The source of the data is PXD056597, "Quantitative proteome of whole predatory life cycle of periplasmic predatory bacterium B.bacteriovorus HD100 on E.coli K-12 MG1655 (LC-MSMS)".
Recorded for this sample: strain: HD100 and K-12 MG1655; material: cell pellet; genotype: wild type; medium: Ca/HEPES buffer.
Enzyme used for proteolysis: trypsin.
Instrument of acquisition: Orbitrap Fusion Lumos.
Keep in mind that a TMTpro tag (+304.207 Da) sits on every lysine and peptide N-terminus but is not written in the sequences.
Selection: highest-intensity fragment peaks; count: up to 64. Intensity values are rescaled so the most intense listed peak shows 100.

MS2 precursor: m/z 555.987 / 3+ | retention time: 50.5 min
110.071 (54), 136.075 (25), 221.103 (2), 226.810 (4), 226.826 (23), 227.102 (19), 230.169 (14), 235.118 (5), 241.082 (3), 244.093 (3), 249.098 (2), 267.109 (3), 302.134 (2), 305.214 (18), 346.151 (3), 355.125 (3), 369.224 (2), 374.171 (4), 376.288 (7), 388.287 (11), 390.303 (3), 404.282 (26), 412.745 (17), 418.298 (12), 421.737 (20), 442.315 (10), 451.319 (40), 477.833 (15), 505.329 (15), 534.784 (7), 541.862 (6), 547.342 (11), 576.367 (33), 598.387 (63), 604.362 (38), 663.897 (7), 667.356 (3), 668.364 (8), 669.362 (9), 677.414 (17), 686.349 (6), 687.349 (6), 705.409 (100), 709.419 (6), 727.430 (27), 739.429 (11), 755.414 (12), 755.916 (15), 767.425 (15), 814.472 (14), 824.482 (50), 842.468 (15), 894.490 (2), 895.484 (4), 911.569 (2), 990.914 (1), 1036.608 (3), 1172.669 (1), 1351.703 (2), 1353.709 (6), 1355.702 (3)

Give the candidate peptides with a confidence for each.
  VTAEHPEFK, 0.99

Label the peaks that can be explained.
- y1+, 451.319
- y2+, 598.387
- y3+, 727.430
- y4+, 824.482
- y4++, 412.745
- b1+, 404.282
- b2+, 505.329
- b3+, 576.367
- b4+, 705.409
- b5+, 842.468
- b5++, 421.737
- b7++, 534.784
- y3-H2O+, 709.419
- a1+, 376.288
- a4+, 677.414
- a5+, 814.472
- int PE, 227.102
- int HP, 235.118
- int EH-H2O, 249.098
- int EH, 267.109
- int TAE, 302.134
- int PEF, 374.171
- immonium H, 110.071
- tag ion, 305.214

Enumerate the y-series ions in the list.
y1, y2, y3 and y4.